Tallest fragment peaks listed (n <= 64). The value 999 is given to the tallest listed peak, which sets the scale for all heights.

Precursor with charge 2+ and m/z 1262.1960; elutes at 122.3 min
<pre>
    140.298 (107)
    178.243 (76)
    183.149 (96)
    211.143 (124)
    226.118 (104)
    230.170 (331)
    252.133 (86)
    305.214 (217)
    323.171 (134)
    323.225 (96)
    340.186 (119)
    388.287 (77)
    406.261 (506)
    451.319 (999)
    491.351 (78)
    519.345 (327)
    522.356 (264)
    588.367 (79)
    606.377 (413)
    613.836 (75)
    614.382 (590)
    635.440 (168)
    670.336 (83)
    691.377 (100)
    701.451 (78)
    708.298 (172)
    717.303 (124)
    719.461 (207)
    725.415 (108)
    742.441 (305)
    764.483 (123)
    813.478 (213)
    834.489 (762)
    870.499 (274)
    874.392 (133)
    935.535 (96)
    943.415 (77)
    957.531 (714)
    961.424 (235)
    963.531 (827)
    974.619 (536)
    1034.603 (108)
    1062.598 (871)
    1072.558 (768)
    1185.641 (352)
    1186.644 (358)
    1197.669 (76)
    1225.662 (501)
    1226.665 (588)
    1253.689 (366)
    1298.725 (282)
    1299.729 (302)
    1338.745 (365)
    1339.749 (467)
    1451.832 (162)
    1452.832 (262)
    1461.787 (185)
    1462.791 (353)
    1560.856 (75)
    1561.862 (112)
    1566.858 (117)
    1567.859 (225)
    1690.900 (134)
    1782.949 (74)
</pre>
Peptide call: [TMTpro]-TLSLDEVYLIDSGAQYK[TMTpro] (prob. 99%)
Elemental formula: C102[13C]14H185N21[15N]4O36
Monoisotopic mass: 2522.3765 Da
Mass error: +0.4 ppm
Intensity explained: 76%
Backbone bonds with an ion: 16 of 16
Protein: Xaa-Pro aminopeptidase 1 (XPNPEP1, Q9NQW7)
Residues the ladder does not order: none
Peak assignments:
tag ion 305.214
b1 406.261
y1 451.319
a2 491.351
b2 519.345
b3-H2O 588.367
b3 606.377
y2 614.382
b4-H2O 701.451
b4 719.461
y3-NH3 725.415
y3 742.441
y4 813.478
b5 834.489
y5 870.499
a6 935.535
y6 957.531
b6 963.531
a7 1034.603
b7 1062.598
y7 1072.558
y8 1185.641
y8 iso1 1186.644
a8 1197.669
b8 1225.662
b8 iso1 1226.665
parent-NH3++ 1253.689
y9 1298.725
y9 iso1 1299.729
b9 1338.745
b9 iso1 1339.749
b10 1451.832
b10 iso1 1452.832
y10 1461.787
y11 1560.856
y11 iso1 1561.862
b11 1566.858

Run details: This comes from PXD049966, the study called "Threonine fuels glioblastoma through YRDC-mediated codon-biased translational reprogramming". Species sampled: Homo sapiens. Conditions of this sample: strain: GSC456; material: glioblastoma stem cells; health: glioblastoma; fraction: 04. Proteins were cut into peptides with trypsin. Spectra from Orbitrap Fusion Lumos, fragmentation method HCD.